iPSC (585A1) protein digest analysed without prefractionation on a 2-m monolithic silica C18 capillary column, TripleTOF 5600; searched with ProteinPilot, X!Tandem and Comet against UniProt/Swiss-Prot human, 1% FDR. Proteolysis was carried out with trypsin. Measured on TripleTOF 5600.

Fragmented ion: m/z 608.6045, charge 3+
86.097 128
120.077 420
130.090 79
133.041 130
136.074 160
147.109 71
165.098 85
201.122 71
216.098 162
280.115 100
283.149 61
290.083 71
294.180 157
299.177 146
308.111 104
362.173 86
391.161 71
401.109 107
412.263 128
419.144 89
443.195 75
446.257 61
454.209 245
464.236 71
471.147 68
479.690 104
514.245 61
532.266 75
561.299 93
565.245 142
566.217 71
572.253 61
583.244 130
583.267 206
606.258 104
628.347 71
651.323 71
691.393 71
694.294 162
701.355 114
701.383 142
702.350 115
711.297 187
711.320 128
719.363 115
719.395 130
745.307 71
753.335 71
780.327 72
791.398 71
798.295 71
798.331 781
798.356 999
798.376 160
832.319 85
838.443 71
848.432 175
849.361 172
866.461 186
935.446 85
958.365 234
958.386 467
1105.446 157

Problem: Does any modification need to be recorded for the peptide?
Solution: Yes. To be listed: carbamidomethylation on C9 and carbamidomethylation on C13.

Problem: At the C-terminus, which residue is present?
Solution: Lysine [K].

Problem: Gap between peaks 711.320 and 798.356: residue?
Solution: Between the peaks lies a gap of 87.036, matching serine (S), for which the residue mass is 87.032.

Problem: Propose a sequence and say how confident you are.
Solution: LGIQGSYFC[Carbamidomethyl]SQEC[Carbamidomethyl]FK
Match probability: 99%

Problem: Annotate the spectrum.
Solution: 86.097 (imm L/I), 133.041 (imm C(cam)), 136.074 (imm Y), 294.180 (y2), 391.161 (y6-NH3++), 412.263 (b4), 454.209 (y3), 479.690 (y7++), 565.245 (y4-H2O), 566.217 (y4-NH3), 583.244 (y4), 694.294 (y5-NH3), 701.355 (b7-H2O), 702.350 (b7-NH3), 711.320 (y5), 719.363 (b7), 780.327 (y6-H2O), 798.356 (y6), 848.432 (b8-H2O), 958.365 (y7), 1105.446 (y8)

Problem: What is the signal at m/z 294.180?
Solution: Assignment for m/z 294.180: y2, i.e. the last 2 residues (FK), charge 1+.

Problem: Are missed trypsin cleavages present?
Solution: It has none.

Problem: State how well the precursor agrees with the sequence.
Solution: Since the calculated m/z is 608.6079, the error works out to -5.6 ppm.